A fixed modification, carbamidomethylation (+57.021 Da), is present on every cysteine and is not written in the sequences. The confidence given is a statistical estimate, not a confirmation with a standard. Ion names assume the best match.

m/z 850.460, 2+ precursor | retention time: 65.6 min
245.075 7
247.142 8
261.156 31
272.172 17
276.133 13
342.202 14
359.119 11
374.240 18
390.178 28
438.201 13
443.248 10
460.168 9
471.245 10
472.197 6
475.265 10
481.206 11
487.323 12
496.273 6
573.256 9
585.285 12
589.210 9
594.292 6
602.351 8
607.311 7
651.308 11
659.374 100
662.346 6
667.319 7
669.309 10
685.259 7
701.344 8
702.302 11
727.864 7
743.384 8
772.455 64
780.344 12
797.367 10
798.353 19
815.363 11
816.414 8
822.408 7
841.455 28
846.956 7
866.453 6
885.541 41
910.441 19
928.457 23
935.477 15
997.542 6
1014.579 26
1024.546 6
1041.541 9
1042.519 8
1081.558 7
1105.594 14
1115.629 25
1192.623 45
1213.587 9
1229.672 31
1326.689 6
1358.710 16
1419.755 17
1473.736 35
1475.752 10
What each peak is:
- y7, 659.37
- y8, 772.46
- y9, 885.54
- y14, 1473.74
- y12, 1229.67
- y3, 261.16
- precursor-H2O^2, 841.46
- y10, 1014.58
- y11, 1115.63
- b8, 928.46
- b7-NH3, 798.35
- b8-H2O, 910.44
- y4, 374.24
- y13, 1358.71
- b3, 342.20
- y5, 487.32
- b5, 585.29
- b7, 815.36
- internal DEN, 359.12
- b6-NH3, 669.31
- a4, 443.25
- b7-H2O, 797.37
- b4, 471.25
- internal DENT, 460.17
- b11, 1213.59
- b9, 1041.54
- y6, 602.35
- b10-NH3, 1081.56
- internal DE, 245.08
- b12, 1326.69
- y10-NH3, 997.54
Sequence: LLDENTELLGDIIGGK (secure)
Mods: none
Theoretical neutral mass: 1698.9040 Da
Share of listed intensity explained: 64%
Bonds covered: 12 of 15
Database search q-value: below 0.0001
Precursor neutral mass: 1698.905 Da
Order not shown by the fragments: G14-K16

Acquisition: Biological source: Arabidopsis thaliana. Sample conditions: extract: IgG bead affinity purification, in-gel tryptic digest. Protease used: trypsin. Tandem mass spectra were obtained on maXis.